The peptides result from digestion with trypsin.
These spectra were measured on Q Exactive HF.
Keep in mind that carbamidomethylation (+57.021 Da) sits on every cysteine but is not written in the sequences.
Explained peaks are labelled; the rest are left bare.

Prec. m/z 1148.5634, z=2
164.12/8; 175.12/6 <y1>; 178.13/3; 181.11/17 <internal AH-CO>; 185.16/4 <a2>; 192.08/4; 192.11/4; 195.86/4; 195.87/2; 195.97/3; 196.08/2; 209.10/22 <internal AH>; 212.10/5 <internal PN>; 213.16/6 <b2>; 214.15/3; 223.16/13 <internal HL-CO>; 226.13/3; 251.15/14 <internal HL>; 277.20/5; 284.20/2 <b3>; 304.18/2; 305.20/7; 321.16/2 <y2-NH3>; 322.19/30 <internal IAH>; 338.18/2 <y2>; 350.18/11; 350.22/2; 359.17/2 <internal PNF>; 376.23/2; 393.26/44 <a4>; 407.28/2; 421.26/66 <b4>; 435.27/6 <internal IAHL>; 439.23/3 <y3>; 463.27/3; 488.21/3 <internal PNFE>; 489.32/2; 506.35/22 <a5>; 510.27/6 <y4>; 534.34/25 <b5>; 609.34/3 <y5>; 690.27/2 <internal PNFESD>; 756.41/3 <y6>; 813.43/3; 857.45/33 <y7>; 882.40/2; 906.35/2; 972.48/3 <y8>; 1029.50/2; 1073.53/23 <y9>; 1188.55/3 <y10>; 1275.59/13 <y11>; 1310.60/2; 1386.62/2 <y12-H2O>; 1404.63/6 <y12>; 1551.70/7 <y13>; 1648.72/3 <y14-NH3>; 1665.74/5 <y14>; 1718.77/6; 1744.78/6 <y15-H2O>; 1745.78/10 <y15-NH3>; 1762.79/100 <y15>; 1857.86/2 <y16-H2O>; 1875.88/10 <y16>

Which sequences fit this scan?
1. VIAHLPNFESDTDTFVATYR (secure)

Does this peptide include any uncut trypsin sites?
None present.

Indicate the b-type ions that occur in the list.
b2, b3, b4 and b5.

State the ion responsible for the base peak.
At m/z 1762.79 the ion is y15, which denotes the last 15 residues (PNFESDTDTFVATYR), charge 1+.